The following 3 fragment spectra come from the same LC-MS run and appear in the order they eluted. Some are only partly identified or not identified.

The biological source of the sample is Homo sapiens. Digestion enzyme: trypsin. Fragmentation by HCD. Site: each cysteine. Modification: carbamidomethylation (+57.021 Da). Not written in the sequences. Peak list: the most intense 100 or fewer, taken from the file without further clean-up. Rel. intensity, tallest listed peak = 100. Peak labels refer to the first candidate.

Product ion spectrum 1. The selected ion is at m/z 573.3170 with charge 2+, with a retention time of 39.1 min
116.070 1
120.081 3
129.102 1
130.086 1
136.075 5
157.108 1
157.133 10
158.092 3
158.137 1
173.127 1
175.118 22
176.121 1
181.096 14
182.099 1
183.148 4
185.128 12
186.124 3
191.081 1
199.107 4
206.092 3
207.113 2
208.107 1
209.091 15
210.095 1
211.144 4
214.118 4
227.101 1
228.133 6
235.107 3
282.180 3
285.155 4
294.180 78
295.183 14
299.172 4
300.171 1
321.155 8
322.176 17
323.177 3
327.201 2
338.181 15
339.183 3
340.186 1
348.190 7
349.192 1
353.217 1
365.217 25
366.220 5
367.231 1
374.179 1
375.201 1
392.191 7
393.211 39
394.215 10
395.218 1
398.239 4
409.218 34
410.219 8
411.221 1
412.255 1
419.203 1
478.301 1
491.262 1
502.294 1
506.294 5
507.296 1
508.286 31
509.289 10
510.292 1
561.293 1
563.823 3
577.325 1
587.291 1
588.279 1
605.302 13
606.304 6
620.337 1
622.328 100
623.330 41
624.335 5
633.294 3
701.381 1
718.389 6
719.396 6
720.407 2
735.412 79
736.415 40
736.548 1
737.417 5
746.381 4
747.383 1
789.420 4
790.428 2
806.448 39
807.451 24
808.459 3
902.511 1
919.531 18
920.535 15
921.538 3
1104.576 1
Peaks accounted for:
ion	m/z
y1 +R	175.118
y2 +Y	338.181
y3 +A	409.218
y4 +V	508.286
y5 +N	622.328
y6 +L	735.412
y7 +A	806.448
y8 +L	919.531
b2 +Q(deam)P	227.101
y1-H2O	157.108
y1-NH3	158.092
y2-NH3	321.155
y3-NH3	392.191
y4-NH3	491.262
y5-NH3	605.302
y6-NH3	718.389
y7-NH3	789.420
y8-NH3	902.511
b2-H2O	209.091
b3-H2O	322.176
b4-H2O	393.211
b5-H2O	506.294
b6-H2O	620.337
a2	199.107
internal LA-CO	157.133
internal PL-CO	183.148
internal LA	185.128
internal NV-CO	186.124
internal AY-CO	207.113
internal PL	211.144
internal NV	214.118
internal LN	228.133
internal AY	235.107
internal PLA	282.180
internal NVA	285.155
internal ALN	299.172
internal LNV	327.201
internal ALNV	398.239
internal LALN	412.255
imm(Y)	136.075
internal LA-CO 13C	158.137
y1 13C	176.121
b2-H2O 13C	210.095
b3-H2O 13C	323.177
y2 13C	339.183
y2 13C2	340.186
b4-H2O 13C	394.215
b4-H2O 13C2	395.218
y3 13C	410.219
y3 13C2	411.221
b5-H2O 13C	507.296
y4 13C	509.289
y4 13C2	510.292
y5-NH3 13C	606.304
y5 13C	623.330
y5 13C2	624.335
y6 13C	736.415
y6 13C2	737.417
y7-NH3 13C	790.428
y7 13C	807.451
y7 13C2	808.459
y8 13C	920.535
y8 13C2	921.538
Peptide call: Q(deam)PLALNVAYR - confident, 99%

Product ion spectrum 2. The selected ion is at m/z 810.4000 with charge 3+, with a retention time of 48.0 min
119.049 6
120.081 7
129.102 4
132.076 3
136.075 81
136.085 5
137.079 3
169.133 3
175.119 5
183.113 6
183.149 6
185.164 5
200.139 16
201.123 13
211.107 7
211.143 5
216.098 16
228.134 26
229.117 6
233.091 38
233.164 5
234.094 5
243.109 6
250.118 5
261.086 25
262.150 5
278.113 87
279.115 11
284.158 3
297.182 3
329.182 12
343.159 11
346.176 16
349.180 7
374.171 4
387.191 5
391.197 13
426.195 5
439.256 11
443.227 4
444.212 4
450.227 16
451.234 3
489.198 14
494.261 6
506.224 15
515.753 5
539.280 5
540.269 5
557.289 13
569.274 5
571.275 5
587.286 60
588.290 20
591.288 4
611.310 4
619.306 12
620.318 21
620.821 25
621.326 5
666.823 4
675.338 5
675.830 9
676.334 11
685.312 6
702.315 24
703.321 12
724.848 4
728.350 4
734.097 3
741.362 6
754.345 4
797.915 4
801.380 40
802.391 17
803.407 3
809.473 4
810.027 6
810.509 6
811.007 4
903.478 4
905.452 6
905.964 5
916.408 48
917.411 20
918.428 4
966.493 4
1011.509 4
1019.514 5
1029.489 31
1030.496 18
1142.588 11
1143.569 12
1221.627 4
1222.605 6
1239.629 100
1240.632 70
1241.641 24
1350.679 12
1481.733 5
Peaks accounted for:
ion	m/z
y1 +R	175.119
y2 +S	262.150
y3 +S	349.180
y4 +T	450.227
y5 +H	587.286
y6 +D	702.315
y7 +V	801.380
y8 +D	916.408
y9 +L	1029.489
y10 +L	1142.588
y11 +P	1239.629
y11++	620.318
y13 +NQ	1481.733
y13++	741.362
y14++ +L	797.915
y16++ +TN	905.452
y18++ +DL	1019.514
b2 +YN	278.113
b3 +L	391.197
b4 +D	506.224
b5 +L	619.306
y5-H2O	569.274
y11-H2O	1221.627
y11-NH3	1222.605
y11-H2O++	611.310
y12-NH3	1350.679
y12-H2O++	675.338
y12-NH3++	675.830
b2-NH3	261.086
b3-NH3	374.171
b4-NH3	489.198
a2	250.118
internal PL-CO	183.149
internal NL-CO	200.139
internal LD-CO	201.123
internal PL	211.143
internal TN	216.098
internal NL	228.134
internal LD	229.117
internal NQ	243.109
internal LTN	329.182
internal NLD	343.159
internal PLLD	439.256
internal TNLN	443.227
imm(Y)	136.075
imm(Y) 13C	137.079
b2 13C	279.115
y4 13C	451.234
y5 13C	588.290
y11++ 13C	620.821
y11++ 13C2	621.326
y12-NH3++ 13C	676.334
y6 13C	703.321
y8 13C	917.411
y9 13C	1030.496
y11 13C	1240.632
y11 13C2	1241.641
Peptide call: YNLDLTNLNQPLLDVDHTSSR selected as M+1 - likely, 70%; else YNLDLTN(deam)LNQPLLDVDHTSSR - unlikely, 15%

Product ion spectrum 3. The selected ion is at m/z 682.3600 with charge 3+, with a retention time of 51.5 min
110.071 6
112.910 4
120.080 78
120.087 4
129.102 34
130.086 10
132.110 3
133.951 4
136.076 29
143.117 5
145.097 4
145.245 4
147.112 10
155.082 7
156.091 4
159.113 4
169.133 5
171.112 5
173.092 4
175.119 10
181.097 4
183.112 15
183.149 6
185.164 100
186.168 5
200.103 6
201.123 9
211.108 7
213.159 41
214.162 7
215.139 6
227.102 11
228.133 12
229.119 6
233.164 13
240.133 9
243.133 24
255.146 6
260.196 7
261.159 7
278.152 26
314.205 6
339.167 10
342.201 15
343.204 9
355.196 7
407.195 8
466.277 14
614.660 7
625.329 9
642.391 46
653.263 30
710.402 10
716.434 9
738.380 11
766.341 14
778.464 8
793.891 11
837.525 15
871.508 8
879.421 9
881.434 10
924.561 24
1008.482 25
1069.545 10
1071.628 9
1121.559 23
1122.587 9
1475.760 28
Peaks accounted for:
ion	m/z
y1 +K	147.112
y2 +M	278.152
y3 +E	407.195
y5 +MD	653.263
y6 +I	766.341
y7 +L	879.421
y8 +E	1008.482
y9 +L	1121.559
y10++ +K	625.329
y12 +PE	1475.760
y12++	738.380
b2 +VL	213.159
b3 +E	342.201
y1-H2O	129.102
y1-NH3	130.086
y13-NH3++	793.891
a2	185.164
a3	314.205
internal EV-CO	201.123
internal EV-H2O	211.108
internal LE-CO	215.139
internal PE	227.102
internal VQ	228.133
internal EV	229.119
internal LE	243.133
internal PEK	355.196
internal PEKLEL	710.402
a2 13C	186.168
b2 13C	214.162
Peptide call: VLEVQPEKLELIMDEMK selected as M+1 - probable, 90%